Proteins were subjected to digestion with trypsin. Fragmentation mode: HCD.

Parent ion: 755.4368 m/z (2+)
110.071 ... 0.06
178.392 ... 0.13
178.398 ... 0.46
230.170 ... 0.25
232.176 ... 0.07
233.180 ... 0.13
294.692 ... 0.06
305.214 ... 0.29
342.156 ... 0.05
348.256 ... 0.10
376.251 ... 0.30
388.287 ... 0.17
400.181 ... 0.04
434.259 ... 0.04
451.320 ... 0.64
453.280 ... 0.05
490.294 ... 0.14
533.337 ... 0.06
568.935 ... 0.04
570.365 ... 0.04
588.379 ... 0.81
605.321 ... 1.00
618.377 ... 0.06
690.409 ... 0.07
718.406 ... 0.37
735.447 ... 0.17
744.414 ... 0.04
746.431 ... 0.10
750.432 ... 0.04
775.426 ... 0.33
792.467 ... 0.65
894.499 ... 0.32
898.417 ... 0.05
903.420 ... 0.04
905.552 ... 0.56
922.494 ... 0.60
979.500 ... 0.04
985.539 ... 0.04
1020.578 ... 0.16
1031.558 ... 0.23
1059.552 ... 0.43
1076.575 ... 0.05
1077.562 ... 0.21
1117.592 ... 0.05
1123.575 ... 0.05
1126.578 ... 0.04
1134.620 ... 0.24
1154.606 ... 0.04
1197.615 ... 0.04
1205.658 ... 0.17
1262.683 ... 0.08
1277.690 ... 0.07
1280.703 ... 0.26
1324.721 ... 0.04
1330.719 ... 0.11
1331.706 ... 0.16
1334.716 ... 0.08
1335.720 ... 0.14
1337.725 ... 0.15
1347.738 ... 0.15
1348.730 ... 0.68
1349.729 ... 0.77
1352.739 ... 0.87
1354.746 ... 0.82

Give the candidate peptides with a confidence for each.
1. [+304.2071]-ANDIGFHK[+304.2071] - 99%

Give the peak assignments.
605.321 = b3, 588.379 = y2, 792.467 = y4, 451.320 = y1, 922.494 = b6, 905.552 = y5, 1059.552 = b7, 718.406 = b4, 775.426 = b5, 894.499 = a6, 376.251 = b1, 305.214 = tag ion, 1134.620 = y7, 1031.558 = a7, 735.447 = y3, 1020.578 = y6, 490.294 = b2, 348.256 = a1, 746.431 = p-H2O++, 690.409 = a4, 110.071 = imm(H), 342.156 = int GFH, 1117.592 = y7-NH3, 453.280 = y5++, 570.365 = y2-H2O, 400.181 = int NDIG

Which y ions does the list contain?
y1, y2, y3, y4, y5, y6 and y7.